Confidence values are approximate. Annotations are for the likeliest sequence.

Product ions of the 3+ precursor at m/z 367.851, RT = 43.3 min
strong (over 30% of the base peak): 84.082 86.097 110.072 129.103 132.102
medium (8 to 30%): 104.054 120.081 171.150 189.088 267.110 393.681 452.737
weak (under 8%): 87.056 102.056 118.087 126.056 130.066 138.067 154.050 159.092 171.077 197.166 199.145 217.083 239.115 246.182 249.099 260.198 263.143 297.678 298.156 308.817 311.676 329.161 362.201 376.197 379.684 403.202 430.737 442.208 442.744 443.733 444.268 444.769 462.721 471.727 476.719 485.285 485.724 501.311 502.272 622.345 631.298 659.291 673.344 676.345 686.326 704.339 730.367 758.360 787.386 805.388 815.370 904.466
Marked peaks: 132.102 y1 +L, 267.110 b2 +HE, 329.161 b5++ +FSR, 393.681 b6++ +E, 442.208 b7++ +P, 485.724 b8++ +S, 249.099 b2-H2O, 476.719 b8-H2O++, 239.115 a2, 86.097 imm(L/I), 102.056 imm(E), 110.072 imm(H), 120.081 imm(F)
Best match: HEFSREPSL (confidence 98%)
PTMs: none
Elemental formula: C48H72N14O16
Calculated monoisotopic mass: 1100.5251 Da
Share of listed intensity explained: 41%
Protein's organism: Homo sapiens
Observed mass: 1100.531 Da
Order not fixed by the main ion series: H1-E2, F3-R5

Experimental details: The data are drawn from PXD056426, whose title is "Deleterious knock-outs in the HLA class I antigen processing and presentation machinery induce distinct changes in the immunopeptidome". Species: Homo sapiens. Protease digestion: not performed. Precursors were fragmented using HCD; instrument: Q Exactive HF.